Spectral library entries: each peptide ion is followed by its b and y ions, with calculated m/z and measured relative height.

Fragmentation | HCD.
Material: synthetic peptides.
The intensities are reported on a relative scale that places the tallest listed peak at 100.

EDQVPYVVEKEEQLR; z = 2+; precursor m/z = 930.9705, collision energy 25
175.119	1 "y1"
373.135	5 "b3"
416.262	1 "y3"
472.204	3 "b4"
545.304	1 "y4"
569.257	1 "b5"
674.347	1 "y5"
695.372	11 "y11++"
732.320	1 "b6"
744.906	1 "y12++"
802.442	1 "y6"
808.936	3 "y13++"
831.388	1 "b7"
866.449	1 "y14++"
931.484	100 "y7"
1030.553	2 "y8"
1059.499	1 "b9"
1129.621	1 "y9"
1292.684	1 "y10"
1316.637	1 "b11"
1389.737	7 "y11"
1488.806	1 "y12"

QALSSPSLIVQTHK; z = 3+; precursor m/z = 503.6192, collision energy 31
147.113	7 "y1"
200.103	9 "b2"
284.172	13 "y2"
306.677	8 "y5++"
313.187	4 "b3"
363.219	12 "y6++"
385.219	17 "y3"
400.219	2 "b4"
419.761	5 "y7++"
463.277	5 "y8++"
487.251	4 "b5"
511.803	100 "y9++"
513.278	26 "y4"
555.319	31 "y10++"
598.835	28 "y11++"
612.346	85 "y5"
655.377	6 "y12++"
681.872	1 "b13++"
725.430	58 "y6"
784.420	4 "b8"
838.515	18 "y7"
925.547	20 "y8"
1022.599	14 "y9"
1109.631	2 "y10"
1196.663	2 "y11"

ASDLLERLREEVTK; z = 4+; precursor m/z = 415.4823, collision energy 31
147.113	15 "y1"
159.076	7 "b2"
248.160	6 "y2"
274.103	1 "b3"
344.205	1 "y8+++"
347.229	1 "y3"
381.211	1 "y6++"
387.219	1 "y9+++"
424.914	4 "y10+++"
437.753	1 "y7++"
462.609	27 "y11+++"
476.271	1 "y4"
500.951	50 "y12+++"
515.804	4 "y8++"
529.962	100 "y13+++"
580.325	2 "y9++"
605.314	1 "y5"
636.867	6 "y10++"
693.409	6 "y11++"
706.381	1 "b12++"
750.923	2 "y12++"

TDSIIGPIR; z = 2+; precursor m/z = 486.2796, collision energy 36
175.119	20 "y1"
217.082	54 "b2"
221.642	1 "y4++"
278.184	1 "y5++"
288.203	1 "y2"
304.114	34 "b3"
385.256	12 "y3"
417.198	2 "b4"
442.277	83 "y4"
555.361	100 "y5"
668.445	14 "y6"
755.477	39 "y7"
870.504	6 "y8"

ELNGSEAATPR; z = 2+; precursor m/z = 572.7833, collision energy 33
175.119	40 "y1"
243.134	21 "b2"
258.150	7 "y5++"
272.172	42 "y2"
357.177	11 "b3"
373.219	29 "y3"
444.257	53 "y4"
515.294	72 "y5"
644.336	55 "y6"
731.368	50 "y7"
788.390	76 "y8"
902.433	100 "y9"

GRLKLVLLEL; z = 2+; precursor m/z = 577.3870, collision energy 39
132.102	100 "y1"
214.130	21 "b2"
261.145	4 "y2"
284.700	4 "b5++"
334.234	6 "b6++"
374.229	1 "y3"
390.776	9 "b7++"
447.318	2 "b8++"
455.309	9 "b4"
568.393	20 "b5"
667.461	26 "b6"
780.545	35 "b7"
893.629	10 "b8"
1022.672	2 "b9"

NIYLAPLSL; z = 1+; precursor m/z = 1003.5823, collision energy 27
219.134	3 "y2"
228.134	11 "b2"
332.218	2 "y3"
391.198	36 "b3"
429.271	100 "y4"
500.308	29 "y5"
504.282	40 "b4"
575.319	42 "b5"
613.392	4 "y6"
672.372	4 "b6"
776.455	5 "y7"
785.456	5 "b7"

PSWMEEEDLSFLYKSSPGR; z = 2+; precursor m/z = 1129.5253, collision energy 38
175.119	32 "y1"
185.092	46 "b2"
329.193	68 "y3"
371.171	100 "b3"
416.225	40 "y4"
502.212	20 "b4"
503.257	76 "y5"
631.254	20 "b5"
631.352	61 "y6"
760.297	15 "b6"
794.416	89 "y7"
889.340	7 "b7"
907.500	59 "y8"
1004.367	24 "b8"
1054.568	54 "y9"
1141.600	97 "y10"
1254.684	92 "y11"
1369.711	50 "y12"
1498.754	38 "y13"
1627.796	27 "y14"
1756.839	8 "y15"

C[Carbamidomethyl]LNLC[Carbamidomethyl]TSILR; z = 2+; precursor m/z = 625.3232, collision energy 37
175.119	63 "y1"
274.122	34 "b2"
288.203	5 "y2"
388.165	34 "b3"
488.319	15 "y4"
589.367	28 "y5"
749.397	52 "y6"
862.482	38 "y7"
976.524	100 "y8"
1089.609	4 "y9"